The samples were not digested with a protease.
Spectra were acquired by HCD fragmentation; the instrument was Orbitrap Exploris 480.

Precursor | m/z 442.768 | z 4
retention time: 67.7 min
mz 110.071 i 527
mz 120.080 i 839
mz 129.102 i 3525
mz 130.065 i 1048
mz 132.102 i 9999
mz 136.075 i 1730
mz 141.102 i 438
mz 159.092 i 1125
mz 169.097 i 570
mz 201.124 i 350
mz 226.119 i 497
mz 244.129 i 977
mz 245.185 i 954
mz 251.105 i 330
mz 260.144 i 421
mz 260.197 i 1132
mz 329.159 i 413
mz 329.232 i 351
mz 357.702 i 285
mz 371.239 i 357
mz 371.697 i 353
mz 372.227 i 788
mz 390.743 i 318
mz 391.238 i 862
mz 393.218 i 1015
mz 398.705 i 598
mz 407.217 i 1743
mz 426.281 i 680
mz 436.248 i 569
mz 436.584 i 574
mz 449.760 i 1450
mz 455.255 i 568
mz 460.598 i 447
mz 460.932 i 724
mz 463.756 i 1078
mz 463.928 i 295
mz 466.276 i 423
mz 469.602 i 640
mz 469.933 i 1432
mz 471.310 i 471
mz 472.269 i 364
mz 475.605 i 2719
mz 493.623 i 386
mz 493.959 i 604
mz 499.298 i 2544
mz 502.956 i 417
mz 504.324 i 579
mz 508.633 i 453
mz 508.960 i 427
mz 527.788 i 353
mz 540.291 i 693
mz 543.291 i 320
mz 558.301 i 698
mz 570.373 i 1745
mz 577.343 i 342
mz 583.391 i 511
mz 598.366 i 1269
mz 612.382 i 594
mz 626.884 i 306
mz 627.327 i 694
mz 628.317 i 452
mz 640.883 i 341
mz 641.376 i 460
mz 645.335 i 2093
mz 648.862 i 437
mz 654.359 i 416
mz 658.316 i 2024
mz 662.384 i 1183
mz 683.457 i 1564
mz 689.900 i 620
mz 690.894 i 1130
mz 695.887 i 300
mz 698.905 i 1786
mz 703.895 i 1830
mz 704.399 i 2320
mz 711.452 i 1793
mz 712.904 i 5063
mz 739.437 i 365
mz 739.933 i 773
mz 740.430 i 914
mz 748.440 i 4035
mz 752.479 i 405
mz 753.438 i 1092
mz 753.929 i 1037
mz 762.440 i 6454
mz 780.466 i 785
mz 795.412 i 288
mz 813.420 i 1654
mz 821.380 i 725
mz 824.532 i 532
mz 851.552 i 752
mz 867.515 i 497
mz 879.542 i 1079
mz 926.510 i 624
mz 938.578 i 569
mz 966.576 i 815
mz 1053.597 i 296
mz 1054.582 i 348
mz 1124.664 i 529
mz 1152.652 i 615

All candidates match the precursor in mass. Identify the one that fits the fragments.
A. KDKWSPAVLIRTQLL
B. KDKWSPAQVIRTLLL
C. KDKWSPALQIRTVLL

C, which is KDKWSPALQIRTVLL. Matched ions (b and y): 11 for A, 11 for B and 18 for C.

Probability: 99%
Marked peaks: 132.102 y1; 762.440 b13^2; 712.904 b12^2; 475.605 b12^3; 499.298 QIRT internal; 704.399 b12-NH3^2; 645.335 b5; 703.895 b12-H2O^2; 407.217 b7^2; 813.420 b7; 662.384 b11^2; 159.092 imm. W; 753.438 b13-H2O^2; 463.756 b8^2; 753.929 b13-NH3^2; 244.129 b2; 245.185 y2; 372.227 b3; 558.301 b4; 627.327 b5-H2O; 540.291 b4-H2O; 926.510 b8; 398.705 b7-NH3^2; 169.097 PA internal; 824.532 y7-H2O; 583.391 y5-H2O; 226.119 b2-H2O; 508.633 b13^3; 628.317 b5-NH3; 141.102 PA-CO internal; 371.239 IRT internal; 371.697 b6^2; 527.788 b9^2; 201.124 TV internal; 1054.582 b9; 795.412 b7-H2O